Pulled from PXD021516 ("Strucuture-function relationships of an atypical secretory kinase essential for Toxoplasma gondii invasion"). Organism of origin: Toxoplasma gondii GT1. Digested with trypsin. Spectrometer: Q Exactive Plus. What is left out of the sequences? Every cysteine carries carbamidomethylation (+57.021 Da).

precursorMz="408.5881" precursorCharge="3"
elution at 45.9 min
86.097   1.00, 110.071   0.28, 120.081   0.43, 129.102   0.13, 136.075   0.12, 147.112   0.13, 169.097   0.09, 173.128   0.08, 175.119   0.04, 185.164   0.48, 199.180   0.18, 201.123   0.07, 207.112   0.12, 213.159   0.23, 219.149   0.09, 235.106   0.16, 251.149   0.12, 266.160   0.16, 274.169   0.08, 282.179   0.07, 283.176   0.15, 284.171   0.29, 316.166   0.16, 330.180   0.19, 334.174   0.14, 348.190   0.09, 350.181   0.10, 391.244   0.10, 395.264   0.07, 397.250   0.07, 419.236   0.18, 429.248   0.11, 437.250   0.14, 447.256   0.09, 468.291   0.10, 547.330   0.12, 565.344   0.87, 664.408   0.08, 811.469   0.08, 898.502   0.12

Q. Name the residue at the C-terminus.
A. It is lysine (K).

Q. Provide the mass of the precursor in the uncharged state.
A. (m/z − 1.00728) × 3 = 1222.742 Da.

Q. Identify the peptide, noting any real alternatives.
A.
1) VLLSFVPALHK: 0.99

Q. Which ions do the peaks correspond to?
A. 147.11 = y1 +K, 284.17 = y2 +H, 397.25 = y3 +L, 468.29 = y4 +A, 565.34 = y5 +P, 283.18 = y5(2+), 664.41 = y6 +V, 898.50 = y8 +SF, 213.16 = b2 +VL, 129.10 = y1-H2O, 266.16 = y2-H2O, 395.26 = b4-H2O, 185.16 = a2, 169.10 = int PA, 173.13 = int LS-CO, 201.12 = int LS, 207.11 = int SF-CO, 235.11 = int SF, 251.15 = int LH, 282.18 = int PAL, 316.17 = int SFV-H2O, 330.18 = int LSF-H2O, 334.17 = int SFV, 348.19 = int LSF, 419.24 = int PALH, 447.26 = int LSFV, 86.10 = imm(L/I), 110.07 = imm(H), 120.08 = imm(F)

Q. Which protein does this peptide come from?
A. Immune mapped protein 2 N-terminal domain-containing protein (TGGT1_293470, A0A125YZ06), residues 213 to 223.